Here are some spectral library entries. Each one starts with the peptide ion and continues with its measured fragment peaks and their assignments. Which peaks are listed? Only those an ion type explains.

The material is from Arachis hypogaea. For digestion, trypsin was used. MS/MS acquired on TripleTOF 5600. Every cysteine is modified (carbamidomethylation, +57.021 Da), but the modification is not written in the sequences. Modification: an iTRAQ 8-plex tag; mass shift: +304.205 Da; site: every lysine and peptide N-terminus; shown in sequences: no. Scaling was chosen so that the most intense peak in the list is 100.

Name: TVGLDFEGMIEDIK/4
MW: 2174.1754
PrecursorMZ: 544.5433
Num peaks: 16
302.15 5 internal-GMI
305.21 9 cleaved tag
406.25 34 b1
449.16 10 internal-DFEG
451.32 100 y1
477.33 6 a2
487.31 6 b2-H2O
505.32 21 b2
562.34 24 b3
564.40 6 y2
675.42 10 b4
679.44 12 y3
790.45 40 b5
808.47 10 y4
937.53 7 b6
1123.61 9 b8
Conf.: very high, 99%

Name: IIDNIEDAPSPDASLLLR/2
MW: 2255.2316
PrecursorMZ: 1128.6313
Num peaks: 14
418.30 66 b1
531.37 34 b2
646.41 27 b3
672.45 17 y6
760.47 23 b4
1002.58 19 b6
1068.62 25 y10
1117.61 28 b7
1119.60 38 precursor-H2O²⁺
1139.63 100 y11
1188.66 25 b8
1237.64 14 y12-NH3
1365.71 13 y13-H2O
1383.73 24 y13
Conf.: very high, 99%

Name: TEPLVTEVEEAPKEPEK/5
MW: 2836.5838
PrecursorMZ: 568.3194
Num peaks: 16
305.21 18 cleaved tag
406.26 14 b1
451.31 43 y1
517.29 10 b2-H2O
535.30 100 b2
540.30 9 internal-PLVTE
562.35 12 y2-H2O
580.35 16 y2
632.35 13 b3
677.41 48 y3
717.44 18 a4
745.44 27 b4
768.43 9 y15³⁺
788.44 9 y4-H2O
1074.60 9 b7
1335.79 13 y6
Conf.: very high, 99%

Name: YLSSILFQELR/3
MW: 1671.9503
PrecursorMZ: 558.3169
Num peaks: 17
136.08 57 imm. Y
158.09 12 y1-NH3
175.12 25 y1
271.18 8 y2-NH3
288.20 30 y2
305.21 30 cleaved tag
405.18 8 internal-FQE
417.24 9 y3
440.28 13 a1
468.27 100 b1
545.30 27 y4
581.36 18 b2
650.38 18 b3-H2O
692.37 76 y5
737.41 28 b4-H2O
755.43 16 b4
805.46 32 y6
Conf.: very high, 99%